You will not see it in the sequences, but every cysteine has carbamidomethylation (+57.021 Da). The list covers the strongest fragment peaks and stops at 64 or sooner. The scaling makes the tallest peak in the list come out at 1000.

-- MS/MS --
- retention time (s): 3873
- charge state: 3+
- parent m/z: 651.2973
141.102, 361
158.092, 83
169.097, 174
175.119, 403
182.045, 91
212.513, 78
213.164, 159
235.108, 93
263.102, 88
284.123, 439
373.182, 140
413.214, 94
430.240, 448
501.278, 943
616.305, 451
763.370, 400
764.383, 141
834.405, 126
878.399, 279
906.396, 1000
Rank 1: SERPSSFDPADFDAPTGR
Probability correct: 0.90
Also possible: none in contention
PTMs: none
Elemental formula: C83H122N24O31
Bond coverage: 8 of 17
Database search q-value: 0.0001
Measured neutral mass: 1950.870 Da
Order taken from the database: S1-R3, P4-D8, P9-A10, P15-G17
Ions assigned: 141.102 = internal PA-28 | 158.092 = y1-17 | 169.097 = internal PA | 175.119 = y1 | 235.108 = internal SF | 263.102 = internal FD | 284.123 = internal DPA | 373.182 = b3 | 413.214 = y4-17 | 430.240 = y4 | 501.278 = y5 | 616.305 = y6 | 763.370 = y7 | 878.399 = y8 | 906.396 = b8

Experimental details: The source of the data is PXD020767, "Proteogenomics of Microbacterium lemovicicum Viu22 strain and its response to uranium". The sample was sourced from Microbacterium sp. LEw-1055. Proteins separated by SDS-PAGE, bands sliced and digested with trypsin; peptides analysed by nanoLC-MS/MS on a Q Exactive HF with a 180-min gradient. Sample details: strain: Viu22. The proteins had been digested by trypsin. Data were collected on Q Exactive HF.